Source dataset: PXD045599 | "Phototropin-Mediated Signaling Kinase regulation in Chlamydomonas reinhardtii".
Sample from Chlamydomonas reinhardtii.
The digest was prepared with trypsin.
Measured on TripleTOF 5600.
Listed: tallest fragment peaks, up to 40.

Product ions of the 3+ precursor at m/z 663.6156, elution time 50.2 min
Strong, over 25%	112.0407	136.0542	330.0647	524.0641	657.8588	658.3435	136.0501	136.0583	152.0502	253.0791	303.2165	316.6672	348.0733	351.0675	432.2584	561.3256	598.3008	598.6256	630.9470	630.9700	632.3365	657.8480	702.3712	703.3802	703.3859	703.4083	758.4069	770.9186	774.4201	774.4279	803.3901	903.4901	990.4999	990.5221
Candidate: GS[Phospho]GS[Phospho]PEPGGLSEAAAEEKR - 90%
Chemical formula: C74H123N23O37P2; Share of listed intensity explained: 25%; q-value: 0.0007; Protein: BCNT-C domain-containing protein (CHLRE_14g632600v5, A0A2K3CYT9); Residues: 211-229; Protein's organism: Chlamydomonas reinhardtii; Observed mass: 1987.825 Da; Residues whose order the peaks leave open: G1-E6, P7-L10, S11-E12, A15-E16, K18-R19
Fragment assignments: y2 (303.2165), y3 (432.2584), y5 (632.3365), y5++ (316.6672), y6 (703.3802), y7 (774.4201), y9 (990.4999), y13++ (657.8480), b4-H3PO4 (351.0675), prec-H3PO4+++ (630.9470)